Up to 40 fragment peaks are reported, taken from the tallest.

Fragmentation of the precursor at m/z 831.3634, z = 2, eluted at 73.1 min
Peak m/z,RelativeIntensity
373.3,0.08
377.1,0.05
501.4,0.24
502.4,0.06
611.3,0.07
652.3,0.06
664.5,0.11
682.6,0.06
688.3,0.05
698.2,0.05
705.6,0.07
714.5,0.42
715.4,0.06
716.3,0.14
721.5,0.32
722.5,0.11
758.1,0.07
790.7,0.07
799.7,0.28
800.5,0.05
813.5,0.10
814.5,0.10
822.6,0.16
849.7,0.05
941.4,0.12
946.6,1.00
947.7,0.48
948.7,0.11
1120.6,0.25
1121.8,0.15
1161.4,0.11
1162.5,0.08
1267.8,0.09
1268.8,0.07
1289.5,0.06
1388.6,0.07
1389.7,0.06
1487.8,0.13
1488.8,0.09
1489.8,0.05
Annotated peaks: 373.3 y3, 377.1 b3-H2O, 501.4 y4, 502.4 y4 isotope, 664.5 y5, 688.3 a5, 698.2 b5-H2O, 714.5 y11++, 716.3 b5, 721.5 y6, 722.5 y6 isotope, 758.1 y12++, 813.5 b6, 822.6 p-H2O++, 849.7 y7, 941.4 b7, 946.6 y8, 947.7 y8 isotope, 1120.6 y9, 1121.8 y9 isotope, 1161.4 b9, 1162.5 b9 isotope, 1267.8 y10, 1268.8 y10 isotope, 1289.5 b10, 1388.6 b11, 1389.7 b11 isotope, 1487.8 b12, 1488.8 b12 isotope
Putative IDs: {"FSC(cam)M(ox)C(pam)PQGYQVVR": "high"}
Modified residues: carbamidomethylation on C3, oxidation on M4 and propionamide on C5; Elemental formula: C70H108N20O21S3; Monoisotopic mass: 1660.7160 Da; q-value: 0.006; Organism: Homo sapiens

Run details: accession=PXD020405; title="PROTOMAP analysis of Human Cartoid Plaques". The origin of the sample is Homo sapiens. Recorded for this sample: material: carotid atherosclerotic plaque tissue; clinical group: carotid atherosclerosis; method: SDS-PAGE in-gel tryptic digest, label-free LC-MS/MS; fraction: gel band 13. Cleavage enzyme: trypsin. For these spectra the fragmentation method was CID. Low-resolution MS/MS; allow 0.5 m/z on fragment masses.